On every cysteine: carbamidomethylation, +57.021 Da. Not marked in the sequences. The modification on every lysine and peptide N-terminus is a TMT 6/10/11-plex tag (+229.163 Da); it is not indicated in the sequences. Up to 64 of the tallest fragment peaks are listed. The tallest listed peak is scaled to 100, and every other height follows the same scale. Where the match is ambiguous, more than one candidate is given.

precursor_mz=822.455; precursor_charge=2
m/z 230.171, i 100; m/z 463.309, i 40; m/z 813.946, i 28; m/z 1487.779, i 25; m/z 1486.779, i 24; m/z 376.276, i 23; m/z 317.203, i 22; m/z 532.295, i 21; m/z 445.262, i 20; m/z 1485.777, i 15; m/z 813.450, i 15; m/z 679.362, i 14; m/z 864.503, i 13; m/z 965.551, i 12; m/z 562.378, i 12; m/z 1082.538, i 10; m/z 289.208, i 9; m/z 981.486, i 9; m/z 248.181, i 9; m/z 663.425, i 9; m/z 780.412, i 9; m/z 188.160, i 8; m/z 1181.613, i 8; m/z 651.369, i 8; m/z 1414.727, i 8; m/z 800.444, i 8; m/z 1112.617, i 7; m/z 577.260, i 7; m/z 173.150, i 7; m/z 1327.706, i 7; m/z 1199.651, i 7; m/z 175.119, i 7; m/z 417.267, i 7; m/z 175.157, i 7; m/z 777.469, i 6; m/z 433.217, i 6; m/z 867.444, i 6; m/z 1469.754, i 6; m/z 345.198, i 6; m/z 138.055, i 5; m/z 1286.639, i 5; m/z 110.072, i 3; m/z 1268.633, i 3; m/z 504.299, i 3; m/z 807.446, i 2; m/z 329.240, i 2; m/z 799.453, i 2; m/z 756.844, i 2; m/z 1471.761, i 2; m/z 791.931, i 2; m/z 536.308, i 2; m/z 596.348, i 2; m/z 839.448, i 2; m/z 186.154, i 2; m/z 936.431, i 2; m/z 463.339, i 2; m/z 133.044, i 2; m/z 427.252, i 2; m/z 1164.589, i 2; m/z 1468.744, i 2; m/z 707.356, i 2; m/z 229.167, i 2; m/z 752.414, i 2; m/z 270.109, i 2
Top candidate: SQSFTSNTVSK - confident
Chemical formula: C65[13C]8H120N16[15N]2O24
Calculated monoisotopic mass: 1642.8932 Da
Bond coverage: 10 of 10
From protein: Caveolae associated protein 2b (CAVIN2, I3KMA2)
Precursor neutral mass: 1642.895 Da
Residues whose order the peaks leave open: none
Assignments:
ion	m/z
y1+	376.28
y2+	463.31
y3+	562.38
y4+	663.43
y5+	777.47
y6+	864.50
y7+	965.55
y8+	1112.62
y9+	1199.65
y10+	1327.71
b1+	317.20
b2+	445.26
b3+	532.30
b4+	679.36
b5+	780.41
b6+	867.44
b7+	981.49
b8+	1082.54
b9+	1181.61
b10+	1268.63
b2-H2O+	427.25
a1+	289.21
a2+	417.27
a3+	504.30
a4+	651.37
a5+	752.41
a6+	839.45
precursor-H2O++	813.45
precursor-NH3++	813.95
cleaved tag	230.17

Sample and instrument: Sample: Oreochromis niloticus niloticus. Recorded for this sample: fraction: 5. The peptides come from proteins digested with trypsin. Peptides were fragmented with HCD and the spectra were recorded on Q Exactive.